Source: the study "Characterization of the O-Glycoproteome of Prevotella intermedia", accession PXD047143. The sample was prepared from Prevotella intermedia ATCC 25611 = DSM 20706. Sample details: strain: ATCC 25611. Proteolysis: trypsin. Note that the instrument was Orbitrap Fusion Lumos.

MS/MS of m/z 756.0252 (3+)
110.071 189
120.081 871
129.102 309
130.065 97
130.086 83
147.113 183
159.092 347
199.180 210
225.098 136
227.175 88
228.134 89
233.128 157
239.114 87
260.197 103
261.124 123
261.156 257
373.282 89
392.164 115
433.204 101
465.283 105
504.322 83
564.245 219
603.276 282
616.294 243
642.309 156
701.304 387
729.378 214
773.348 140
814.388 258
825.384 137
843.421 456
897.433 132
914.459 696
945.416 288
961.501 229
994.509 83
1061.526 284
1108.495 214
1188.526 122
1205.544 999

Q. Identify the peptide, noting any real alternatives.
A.
- KSDLGDLNAFPYMLHMGDNK - 99%

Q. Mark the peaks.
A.
ion	m/z
immonium H	110.071
immonium F	120.081
y1-H2O	129.102
y1-NH3	130.086
y1	147.113
int(LN)	228.134
int(PY-CO)	233.128
int(PY)	261.124
y2	261.156
int(PYM)	392.164
y4	433.204
y5	564.245
y10^2	603.276
b6	616.294
int(PYMLH)	642.309
y6	701.304
b7	729.378
int(PYMLHM)	773.348
y7	814.388
b8	843.421
b9-NH3	897.433
b9	914.459
b10	1061.526
y9	1108.495
y10-NH3	1188.526
y10	1205.544

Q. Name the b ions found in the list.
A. b6, b7, b8, b9 and b10.